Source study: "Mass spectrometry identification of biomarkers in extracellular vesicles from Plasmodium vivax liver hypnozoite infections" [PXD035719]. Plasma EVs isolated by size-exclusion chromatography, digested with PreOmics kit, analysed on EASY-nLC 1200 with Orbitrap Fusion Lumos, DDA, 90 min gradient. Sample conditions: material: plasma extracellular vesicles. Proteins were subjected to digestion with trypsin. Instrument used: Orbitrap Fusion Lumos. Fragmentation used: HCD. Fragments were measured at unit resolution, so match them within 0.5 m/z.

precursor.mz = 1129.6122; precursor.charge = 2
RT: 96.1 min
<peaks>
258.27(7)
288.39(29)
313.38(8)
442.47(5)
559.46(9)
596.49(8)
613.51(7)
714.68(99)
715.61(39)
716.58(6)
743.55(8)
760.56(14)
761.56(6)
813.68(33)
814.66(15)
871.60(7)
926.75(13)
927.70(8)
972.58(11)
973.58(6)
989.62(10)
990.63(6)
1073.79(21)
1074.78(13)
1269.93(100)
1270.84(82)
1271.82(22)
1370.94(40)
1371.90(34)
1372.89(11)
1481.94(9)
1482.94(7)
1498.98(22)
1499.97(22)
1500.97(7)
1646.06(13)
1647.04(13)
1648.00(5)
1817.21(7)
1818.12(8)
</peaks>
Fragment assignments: 288.39 y2, 714.68 y6, 813.68 y7, 926.75 y8, 1073.79 y9, 1269.93 y11, 1370.94 y12, 1498.98 y13, 1646.06 y14, 1817.21 y16, 313.38 b3, 442.47 b4, 613.51 b6, 760.56 b7, 989.62 b9, 1481.94 y13-NH3, 596.49 b6-NH3, 743.55 b7-NH3, 871.60 b8-NH3, 972.58 b9-NH3, 715.61 y6 M+1, 761.56 b7 M+1, 814.66 y7 M+1, 927.70 y8 M+1, 973.58 b9-NH3 M+1, 990.63 b9 M+1, 1074.78 y9 M+1, 1270.84 y11 M+1, 1371.90 y12 M+1, 1482.94 y13-NH3 M+1, 1499.97 y13 M+1, 1647.04 y14 M+1, 1818.12 y16 M+1
Call: ALQEGNFQTPVFIVPLTDLR
ID confidence: almost certain
PTMs: none
Theoretical neutral mass: 2257.2107 Da
Mass error: -0.4 ppm
Bonds covered: 11 of 19
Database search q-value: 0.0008
Neutral mass: 2257.210 Da
Order not shown by the fragments: A1-Q3, G5-N6, P10-V11, P15-D18, L19-R20